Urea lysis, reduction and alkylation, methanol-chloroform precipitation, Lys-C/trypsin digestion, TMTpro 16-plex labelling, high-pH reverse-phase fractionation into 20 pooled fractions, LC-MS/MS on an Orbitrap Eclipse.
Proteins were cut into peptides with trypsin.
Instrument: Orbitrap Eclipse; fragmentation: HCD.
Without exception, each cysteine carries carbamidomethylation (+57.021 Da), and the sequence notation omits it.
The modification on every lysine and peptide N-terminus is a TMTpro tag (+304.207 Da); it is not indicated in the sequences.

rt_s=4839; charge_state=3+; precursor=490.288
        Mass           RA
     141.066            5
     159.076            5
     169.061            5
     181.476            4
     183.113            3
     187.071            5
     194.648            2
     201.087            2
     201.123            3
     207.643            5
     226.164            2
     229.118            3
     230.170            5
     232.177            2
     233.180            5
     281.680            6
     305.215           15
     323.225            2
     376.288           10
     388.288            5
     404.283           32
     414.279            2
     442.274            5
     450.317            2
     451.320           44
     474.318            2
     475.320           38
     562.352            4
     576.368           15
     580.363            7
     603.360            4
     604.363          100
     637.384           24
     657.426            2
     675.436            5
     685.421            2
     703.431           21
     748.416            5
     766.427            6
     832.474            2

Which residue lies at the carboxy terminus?
That is lysine (K).

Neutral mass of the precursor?
A neutral mass of 1467.842 Da follows from (m/z − 1.00728) × 3.

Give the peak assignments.
y1 451.32
y1²⁺ 226.16
y2 580.36
y3 637.38
y4 766.43
b1 404.28
b2 475.32
b3 604.36
b4 703.43
b5 832.47
y2-H2O 562.35
y2-H2O²⁺ 281.68
y4-H2O 748.42
b4-H2O 685.42
a1 376.29
a3 576.37
a4 675.44
internal EG-CO 159.08
internal EG-H2O 169.06
internal EG 187.07
internal AE 201.09
internal EV-CO 201.12
internal EV 229.12
intact tag 305.22

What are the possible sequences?
VAEVEGEK (very high)

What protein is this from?
Mitochondrial proton/calcium exchanger protein (Letm1, Q9Z2I0, Mus musculus), residues 451 to 458.

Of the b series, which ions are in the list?
b1, b2, b3, b4 and b5.

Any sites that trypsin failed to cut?
No.

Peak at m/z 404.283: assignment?
mz=404.283; ion=b1; description=the first residue (V), charge 1+